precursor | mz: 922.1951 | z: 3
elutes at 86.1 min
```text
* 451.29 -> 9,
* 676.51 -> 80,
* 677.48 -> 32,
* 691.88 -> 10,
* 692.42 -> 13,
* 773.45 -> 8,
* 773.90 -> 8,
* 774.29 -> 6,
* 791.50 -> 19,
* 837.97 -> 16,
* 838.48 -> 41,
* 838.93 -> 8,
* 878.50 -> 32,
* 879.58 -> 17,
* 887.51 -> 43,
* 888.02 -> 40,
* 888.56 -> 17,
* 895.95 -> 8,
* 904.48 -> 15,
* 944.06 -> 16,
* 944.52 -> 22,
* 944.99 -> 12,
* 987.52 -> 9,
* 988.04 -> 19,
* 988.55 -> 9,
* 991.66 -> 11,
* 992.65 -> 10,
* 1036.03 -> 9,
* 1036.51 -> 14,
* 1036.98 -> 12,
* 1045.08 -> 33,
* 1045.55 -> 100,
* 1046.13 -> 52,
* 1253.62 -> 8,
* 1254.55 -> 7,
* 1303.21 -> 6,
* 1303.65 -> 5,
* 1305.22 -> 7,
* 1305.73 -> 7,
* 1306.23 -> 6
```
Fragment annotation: 451.29: y1, 676.51: y3, 677.48: y3 isotope, 691.88: y9 2+ or b7 2+, 773.90: b8 2+, 791.50: y4, 837.97: b9 2+, 878.50: y5, 879.58: y5 isotope, 887.51: b10 2+, 944.52: b11 2+, 988.04: b12 2+, 991.66: y6, 1036.03: b13-H2O 2+, 1045.55: b13 2+
ID: [TMTpro]-FK[TMTpro]EINAAYEVLSDPQK[TMTpro]
Estimated confidence: 99%
Mods: a TMTpro tag on the N-terminus, a TMTpro tag on K2 and a TMTpro tag on K16 | Chemical formula: C108[13C]21H205N23[15N]6O36 | Backbone bonds with an ion: 7 of 15 | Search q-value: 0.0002 | Source protein: Chaperone protein DnaJ (dnaJ, A0ABY3WR11) | Location: 45-60 | Organism: Streptomyces formicae | Precursor neutral mass: 2763.563 Da | Stretches of unproven order: F1-Y8, P14-Q15

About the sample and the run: Sample: Streptomyces formicae. The sample: material: whole-cell biomass; medium: SFM agar; time: 5 days growth. Protease: trypsin. Fragmentation by CID; spectra measured on Orbitrap Eclipse. MS2 resolution: low (0.5 m/z tolerance).